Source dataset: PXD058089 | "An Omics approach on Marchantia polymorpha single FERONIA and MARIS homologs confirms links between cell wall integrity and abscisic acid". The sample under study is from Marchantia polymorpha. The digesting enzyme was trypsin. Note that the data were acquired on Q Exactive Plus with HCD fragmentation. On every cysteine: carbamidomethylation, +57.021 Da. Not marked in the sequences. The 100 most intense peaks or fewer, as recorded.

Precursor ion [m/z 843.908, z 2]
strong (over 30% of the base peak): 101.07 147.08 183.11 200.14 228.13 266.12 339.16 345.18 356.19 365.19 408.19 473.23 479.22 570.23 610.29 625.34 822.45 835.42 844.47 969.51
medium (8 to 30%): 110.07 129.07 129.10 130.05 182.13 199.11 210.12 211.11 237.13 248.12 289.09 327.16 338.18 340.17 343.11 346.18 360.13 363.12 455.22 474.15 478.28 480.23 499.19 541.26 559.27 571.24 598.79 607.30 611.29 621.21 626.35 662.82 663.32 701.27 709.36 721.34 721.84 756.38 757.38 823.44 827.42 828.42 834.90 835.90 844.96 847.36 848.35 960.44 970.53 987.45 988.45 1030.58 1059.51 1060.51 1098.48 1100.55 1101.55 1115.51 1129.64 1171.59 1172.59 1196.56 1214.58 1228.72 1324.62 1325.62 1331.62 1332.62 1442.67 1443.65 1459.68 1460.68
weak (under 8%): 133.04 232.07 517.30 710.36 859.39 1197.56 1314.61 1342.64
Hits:
#1 QVQCAMFIVHQPTQ - 0.99
PTMs: only the fixed ones
Elemental formula: C73H115N21O21S2
Explained intensity: 69%
Cleavages seen: 12 of 13
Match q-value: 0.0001
Protein: Ribulose bisphosphate carboxylase small subunit, chloroplastic (MpRBCS, A0A0H5BHG6)
Precursor neutral mass: 1685.801 Da
Explained peaks: 200.14: a2; 345.18: y3; 610.29: y5; 339.16: b3-17; 228.13: b2; 266.12: internal HQ; 101.07: a1; 147.08: y1; 969.51: y8; 356.19: b3; 570.23: b5-17; 365.19: internal VHQ; 822.45: y7; 473.23: y4; 709.36: y6; 1100.55: y9; 248.12: y2; 834.90: prec-18(2+); 210.12: b2-18; 211.11: b2-17; 499.19: b4-17; 338.18: b3-18; 1171.59: y10; 701.27: b6-17; 478.28: internal IVHQ; 1331.62: y11; 110.07: immonium H; 455.22: y4-18; 1059.51: b9-18; 663.32: b11-18(2+) M+1; 662.82: b11-18(2+); 721.84: y12-17(2+); 289.09: internal QC; 1332.62: y11 M+1; 721.34: y12-18(2+); 1459.68: y12; 823.44: y7 M+1; 199.11: internal PT; 1172.59: y10 M+1; 1101.55: y9 M+1; 960.44: b8-18; 327.16: y3-18; 130.05: y1-17; 360.13: internal QCA; 611.29: y5 M+1; 129.07: y1-18; 847.36: b7-18; 1324.62: b11-18; 346.18: y3 M+1; 598.79: b10-18(2+); 237.13: internal VH; 1196.56: b10-18; 1060.51: b9-18 M+1; 363.12: internal CAM; 1460.68: y12 M+1; 848.35: b7-17; 571.24: b5-17 M+1; 1214.58: b10; 340.17: b3-17 M+1; 232.07: internal CA; 710.36: y6 M+1; 1342.64: b11; 133.04: immonium C(cam); 1197.56: b10-18 M+1